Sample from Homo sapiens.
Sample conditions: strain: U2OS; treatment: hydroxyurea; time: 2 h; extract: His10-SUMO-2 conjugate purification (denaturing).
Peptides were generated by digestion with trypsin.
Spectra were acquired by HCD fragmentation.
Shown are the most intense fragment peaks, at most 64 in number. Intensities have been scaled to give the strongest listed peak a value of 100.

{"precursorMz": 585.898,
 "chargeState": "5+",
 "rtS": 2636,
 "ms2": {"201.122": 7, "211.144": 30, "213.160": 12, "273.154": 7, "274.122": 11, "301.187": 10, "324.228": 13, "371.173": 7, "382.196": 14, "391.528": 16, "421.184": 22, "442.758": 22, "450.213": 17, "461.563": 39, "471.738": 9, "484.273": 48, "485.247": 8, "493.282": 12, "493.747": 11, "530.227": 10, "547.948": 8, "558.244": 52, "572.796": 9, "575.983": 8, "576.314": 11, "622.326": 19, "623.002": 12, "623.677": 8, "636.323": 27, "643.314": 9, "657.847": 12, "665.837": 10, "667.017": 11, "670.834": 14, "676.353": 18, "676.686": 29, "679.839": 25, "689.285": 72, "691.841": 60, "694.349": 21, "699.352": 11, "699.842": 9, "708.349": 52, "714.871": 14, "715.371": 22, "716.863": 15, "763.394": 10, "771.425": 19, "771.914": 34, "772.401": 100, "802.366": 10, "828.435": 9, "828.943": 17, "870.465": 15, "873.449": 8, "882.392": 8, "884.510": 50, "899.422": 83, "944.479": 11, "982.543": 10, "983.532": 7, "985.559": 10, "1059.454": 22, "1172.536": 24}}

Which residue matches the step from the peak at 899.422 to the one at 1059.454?
Gap: 160.032 | Match: cysteine (C) with carbamidomethylation | Residue mass: 160.031

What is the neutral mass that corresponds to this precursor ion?
The neutral mass is 2924.454 Da, from (m/z − 1.00728) × 5.

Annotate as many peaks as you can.
int. PI (211.14), int. SGK (273.15), int. LC(cam) (274.12), int. PIL (324.23), int. LC(cam)P (371.17), b10+++ (391.53), y3+ (421.18), y7++ (450.21), y11+++ (461.56), b9++ (493.75), y8++ (530.23), y4+ (558.24), b17+++ (623.00), b11++ (636.32), y10++ (643.31), b12-H2O++ (670.83), b18+++ (676.35), b18+++ isotope (676.69), b12++ (679.84), y5+ (689.29), y11++ (691.84), b13-NH3++ (699.84), b13++ (708.35), b14-H2O++ (763.39), b14++ (772.40), y6+ (802.37), y7-NH3+ (882.39), y7+ (899.42), y8+ (1059.45), y9+ (1172.54)

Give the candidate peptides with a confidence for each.
SSFRRGGHTWVSGKPILC(cam)PIMHC(cam)NK
Chance of being right: 99%
Close rivals: nothing close

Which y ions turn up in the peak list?
y3, y4, y5, y6, y7, y8, y9, y10 and y11.

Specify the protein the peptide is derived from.
E3 SUMO-protein ligase ZNF451 (ZNF451, Q9Y4E5), residues 154 to 178.

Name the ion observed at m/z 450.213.
The peak at m/z 450.213 is y7++: the last 7 residues (PIMHCNK), charge 2+.

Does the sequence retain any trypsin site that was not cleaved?
Count: 2. Location: after R4 and R5.